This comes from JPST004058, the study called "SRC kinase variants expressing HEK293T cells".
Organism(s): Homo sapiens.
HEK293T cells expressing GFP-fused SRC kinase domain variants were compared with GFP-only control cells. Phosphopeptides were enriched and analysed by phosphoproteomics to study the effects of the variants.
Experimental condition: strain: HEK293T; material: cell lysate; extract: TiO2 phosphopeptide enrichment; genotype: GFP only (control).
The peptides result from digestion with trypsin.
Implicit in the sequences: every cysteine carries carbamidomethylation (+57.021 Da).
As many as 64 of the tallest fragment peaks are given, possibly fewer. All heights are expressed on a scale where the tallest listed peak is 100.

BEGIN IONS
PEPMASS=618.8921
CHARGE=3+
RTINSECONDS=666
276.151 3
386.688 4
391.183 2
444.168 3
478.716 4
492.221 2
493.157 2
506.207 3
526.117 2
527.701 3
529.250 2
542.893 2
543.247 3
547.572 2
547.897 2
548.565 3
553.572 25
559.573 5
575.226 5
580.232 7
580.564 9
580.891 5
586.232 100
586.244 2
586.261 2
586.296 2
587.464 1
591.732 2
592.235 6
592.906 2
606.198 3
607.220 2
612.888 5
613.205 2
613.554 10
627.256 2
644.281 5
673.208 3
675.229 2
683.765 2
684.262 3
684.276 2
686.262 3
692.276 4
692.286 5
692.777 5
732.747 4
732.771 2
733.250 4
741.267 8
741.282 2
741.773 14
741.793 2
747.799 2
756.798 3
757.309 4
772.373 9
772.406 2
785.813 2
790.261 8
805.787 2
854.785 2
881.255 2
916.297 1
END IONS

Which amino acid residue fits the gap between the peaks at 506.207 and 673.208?
The peaks are 167.001 apart, matching serine (S) with phosphorylation with residue mass 166.998.

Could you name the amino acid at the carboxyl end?
Lysine, written K.

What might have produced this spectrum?
* WGREDKS[Phospho]DQS[Phospho]DDEK (very strong)

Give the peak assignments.
y2 276.151
b6++ 386.688
y3 391.183
b8-H3PO4++ 478.716
y8-H3PO4++ 493.157
y4 506.207
int DQS[Phospho]D 526.117
b8++ 527.701
b4 529.250
y5-H3PO4 575.226
prec-H3PO4+++ 586.232
b9++ 591.732
y9++ 606.198
prec-H2O+++ 612.888
prec-NH3+++ 613.205
b5-NH3 627.256
b5 644.281
y5 673.208
b10++ 675.229
b11-H3PO4++ 683.765
b11-H3PO4++ isotope 684.262
b11++ 732.747
b11++ isotope 733.250
b12-H3PO4++ 741.267
b12-H3PO4++ isotope 741.773
b6 772.373
y13-H3PO4++ 785.813
b12++ 790.261
b13-H3PO4++ 805.787
b13++ 854.785
y7 916.297